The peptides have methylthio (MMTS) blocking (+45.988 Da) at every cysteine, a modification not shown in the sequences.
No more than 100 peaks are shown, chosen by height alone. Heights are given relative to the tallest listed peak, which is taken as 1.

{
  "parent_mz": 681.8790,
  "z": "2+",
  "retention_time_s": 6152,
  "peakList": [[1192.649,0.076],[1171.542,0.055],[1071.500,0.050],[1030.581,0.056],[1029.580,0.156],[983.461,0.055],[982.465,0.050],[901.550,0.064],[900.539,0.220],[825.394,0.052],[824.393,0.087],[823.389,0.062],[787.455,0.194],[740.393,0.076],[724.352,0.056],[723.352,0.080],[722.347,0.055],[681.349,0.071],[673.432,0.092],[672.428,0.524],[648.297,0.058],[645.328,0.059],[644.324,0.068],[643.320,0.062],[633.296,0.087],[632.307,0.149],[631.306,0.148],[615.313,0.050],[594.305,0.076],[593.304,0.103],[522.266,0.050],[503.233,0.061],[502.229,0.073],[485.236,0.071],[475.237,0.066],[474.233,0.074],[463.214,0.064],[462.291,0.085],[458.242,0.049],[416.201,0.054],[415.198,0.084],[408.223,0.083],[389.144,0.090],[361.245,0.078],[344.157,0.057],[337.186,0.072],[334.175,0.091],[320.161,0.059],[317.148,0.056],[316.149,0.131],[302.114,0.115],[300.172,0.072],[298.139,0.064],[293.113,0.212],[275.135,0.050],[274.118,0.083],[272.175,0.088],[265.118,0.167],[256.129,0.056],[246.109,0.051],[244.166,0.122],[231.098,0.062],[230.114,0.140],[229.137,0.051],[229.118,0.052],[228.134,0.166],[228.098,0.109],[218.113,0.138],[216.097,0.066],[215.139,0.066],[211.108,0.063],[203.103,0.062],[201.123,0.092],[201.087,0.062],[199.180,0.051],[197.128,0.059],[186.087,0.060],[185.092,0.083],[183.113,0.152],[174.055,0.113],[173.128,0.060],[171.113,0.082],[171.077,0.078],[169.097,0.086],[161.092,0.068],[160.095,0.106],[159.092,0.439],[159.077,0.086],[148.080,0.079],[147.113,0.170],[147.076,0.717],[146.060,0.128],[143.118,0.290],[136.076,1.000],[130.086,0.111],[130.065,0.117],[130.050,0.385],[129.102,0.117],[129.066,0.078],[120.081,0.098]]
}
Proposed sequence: GLYELDPLTTLK
Reliability: firm
Mods: none | Monoisotopic mass: 1361.7442 Da | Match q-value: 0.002 | Cleavage: one end was not made by the enzyme | Stretches of unproven order: G1-L2, P7-L8, T10-L11
Fragment matches:
m/z 129.10: y1-H2O
m/z 130.09: y1-NH3
m/z 136.08: Imm-Y
m/z 143.12: a2
m/z 147.11: y1
m/z 171.11: b2
m/z 334.18: b3
m/z 361.25: y3
m/z 462.29: y4
m/z 463.21: b4
m/z 672.43: y6
m/z 673.43: y6 13C
m/z 787.46: y7
m/z 900.54: y8
m/z 901.55: y8 13C
m/z 1029.58: y9
m/z 1030.58: y9 13C
m/z 1192.65: y10

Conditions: Material from Marchantia polymorpha was analysed. For digestion, trypsin was used. Tandem mass spectra were obtained on Orbitrap Exploris 480 by means of HCD fragmentation.